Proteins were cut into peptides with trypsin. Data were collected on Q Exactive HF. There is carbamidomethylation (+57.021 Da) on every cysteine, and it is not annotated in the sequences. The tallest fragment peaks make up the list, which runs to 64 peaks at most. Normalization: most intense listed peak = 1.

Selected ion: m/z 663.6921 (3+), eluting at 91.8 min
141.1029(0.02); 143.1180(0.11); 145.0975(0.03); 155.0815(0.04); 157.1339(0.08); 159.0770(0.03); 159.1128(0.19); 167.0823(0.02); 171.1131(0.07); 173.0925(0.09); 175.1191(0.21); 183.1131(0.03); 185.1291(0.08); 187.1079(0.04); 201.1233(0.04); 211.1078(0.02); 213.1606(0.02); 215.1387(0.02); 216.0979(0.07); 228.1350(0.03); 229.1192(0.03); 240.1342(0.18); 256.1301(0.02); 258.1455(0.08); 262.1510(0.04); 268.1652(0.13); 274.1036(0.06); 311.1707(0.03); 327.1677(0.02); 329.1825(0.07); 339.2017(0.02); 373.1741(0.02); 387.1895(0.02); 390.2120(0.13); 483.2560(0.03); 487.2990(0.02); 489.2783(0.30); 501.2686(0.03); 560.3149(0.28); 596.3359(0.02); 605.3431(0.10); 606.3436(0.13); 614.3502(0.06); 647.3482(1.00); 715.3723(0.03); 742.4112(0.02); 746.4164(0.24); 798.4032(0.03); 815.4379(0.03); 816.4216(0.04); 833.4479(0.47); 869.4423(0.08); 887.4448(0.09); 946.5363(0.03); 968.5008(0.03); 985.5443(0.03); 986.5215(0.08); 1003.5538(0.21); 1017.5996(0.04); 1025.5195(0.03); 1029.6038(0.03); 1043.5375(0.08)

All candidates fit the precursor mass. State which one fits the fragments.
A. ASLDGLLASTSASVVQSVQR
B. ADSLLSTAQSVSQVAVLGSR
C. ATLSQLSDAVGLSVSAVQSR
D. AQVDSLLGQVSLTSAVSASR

C
Matched fragment ions of the b and y series: 4 for A, 5 for B, 16 for C and 2 for D.

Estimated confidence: near certain, 99%
Assignments:
143.1180	int(AV-CO)
145.0975	a_2
155.0815	b_2-H2O
159.0770	int(SA)
159.1128	int(SV-CO)
171.1131	int(AV)
173.0925	b_2
175.1191	y_1
183.1131	int(LS-H2O)
187.1079	int(SV)
201.1233	int(LS)
215.1387	int(TL)
216.0979	int(SQ)
228.1350	int(VQ)
240.1342	int(GLS-H2O)
258.1455	int(GLS)
262.1510	y_2
268.1652	b_3-H2O
274.1036	int(SDA)
311.1707	int(LSQ-H2O)
329.1825	int(LSQ)
373.1741	int(SDAV)
387.1895	int(LSDA)
390.2120	y_3
483.2560	b_5-H2O
489.2783	y_4
501.2686	b_5
560.3149	y_5
596.3359	b_6-H2O
614.3502	b_6
647.3482	y_6
746.4164	y_7
798.4032	b_8-H2O
815.4379	y_8-H2O
833.4479	y_8
869.4423	b_9-H2O
887.4448	b_9
946.5363	y_9
968.5008	b_10-H2O
985.5443	y_10-H2O
986.5215	b_10
1003.5538	y_10
1025.5195	b_11-H2O
1043.5375	b_11